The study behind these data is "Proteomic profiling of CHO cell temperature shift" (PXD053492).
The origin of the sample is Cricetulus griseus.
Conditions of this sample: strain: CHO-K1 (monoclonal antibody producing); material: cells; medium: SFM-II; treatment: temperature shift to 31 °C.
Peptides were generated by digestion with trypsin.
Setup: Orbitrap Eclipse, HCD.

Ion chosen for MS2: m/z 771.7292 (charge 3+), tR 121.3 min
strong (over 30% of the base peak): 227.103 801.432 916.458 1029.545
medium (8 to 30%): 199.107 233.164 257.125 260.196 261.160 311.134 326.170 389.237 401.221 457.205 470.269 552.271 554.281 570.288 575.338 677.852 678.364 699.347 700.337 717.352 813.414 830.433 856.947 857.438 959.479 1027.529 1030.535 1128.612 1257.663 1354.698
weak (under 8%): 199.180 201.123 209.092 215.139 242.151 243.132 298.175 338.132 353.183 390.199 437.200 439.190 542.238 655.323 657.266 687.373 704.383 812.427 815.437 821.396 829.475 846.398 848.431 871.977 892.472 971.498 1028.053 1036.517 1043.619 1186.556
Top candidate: EAQQLFLEPEVLDPESVELK [99%]
Modifications: none; Formula: C104H165N23O36; Monoisotopic mass: 2312.1788 Da; Precursor error: -5.6 ppm; Explained intensity: 77%; Backbone bonds with an ion: 14 of 19; Residues whose order the peaks leave open: E1-Q4, S16-V17, L19-K20
Interpreted peaks: 260.196 -> y2; 389.237 -> y3; 575.338 -> y5; 704.383 -> y6; 801.432 -> y7; 401.221 -> y7(2+); 916.458 -> y8; 1029.545 -> y9; 1128.612 -> y10; 1257.663 -> y11; 1354.698 -> y12; 677.852 -> y12(2+); 457.205 -> b4; 570.288 -> b5; 717.352 -> b6; 830.433 -> b7; 959.479 -> b8; 311.134 -> b3-18; 439.190 -> b4-18; 552.271 -> b5-18; 699.347 -> b6-18; 700.337 -> b6-17; 812.427 -> b7-18; 813.414 -> b7-17; 199.107 -> int. EP-28; 209.092 -> int. EP-18; 215.139 -> int. LE-28; 227.103 -> int. EP; 233.164 -> int. LF-28; 242.151 -> int. QL; 243.132 -> int. LE; 257.125 -> int. QQ; 261.160 -> int. LF; 326.170 -> int. PEV; 390.199 -> int. FLE; 554.281 -> int. PEVLD; 655.323 -> int. PESVEL